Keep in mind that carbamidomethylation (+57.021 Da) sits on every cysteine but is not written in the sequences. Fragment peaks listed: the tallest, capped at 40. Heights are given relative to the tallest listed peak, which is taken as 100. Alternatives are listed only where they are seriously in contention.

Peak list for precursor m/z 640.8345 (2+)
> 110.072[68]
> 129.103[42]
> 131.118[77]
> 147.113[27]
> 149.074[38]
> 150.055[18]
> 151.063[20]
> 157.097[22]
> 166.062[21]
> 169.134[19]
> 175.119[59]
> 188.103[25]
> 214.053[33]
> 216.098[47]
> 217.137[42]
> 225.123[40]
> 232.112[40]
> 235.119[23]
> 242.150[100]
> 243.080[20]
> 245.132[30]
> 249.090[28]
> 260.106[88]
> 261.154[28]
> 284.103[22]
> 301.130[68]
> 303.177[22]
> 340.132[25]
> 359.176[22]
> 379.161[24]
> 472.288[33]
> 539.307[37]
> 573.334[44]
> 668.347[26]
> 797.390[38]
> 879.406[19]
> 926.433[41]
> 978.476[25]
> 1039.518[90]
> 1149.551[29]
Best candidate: LQLEEEHVQR
Confidence: confident
Alternatives: none close
Modifications: none
Error: +1.9 ppm
Intensity explained: 34%
Measured neutral mass: 1279.654 Da
Peptide ends: one end was not made by the enzyme
Order taken from the database: L1-Q2, H7-V8
Annotation: immonium H at 110.07 | y1 at 175.12 | b2-NH3 at 225.12 | b2 at 242.15 | y2 at 303.18 | y4 at 539.31 | y5 at 668.35 | y6 at 797.39 | y7 at 926.43 | y8 at 1039.52

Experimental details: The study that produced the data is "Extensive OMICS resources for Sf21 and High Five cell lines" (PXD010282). The study's record names Spodoptera frugiperda and Trichoplusia ni. The sample: strain: Sf21; material: cells; extract: tryptic peptides, high pH reversed-phase prefractionated; method: MaxQuant Andromeda peak list, HCD FTMS. Digestion of the proteins employed trypsin. The peak lists were processed by MaxQuant, which moves fragments of known charge to their 1+ m/z.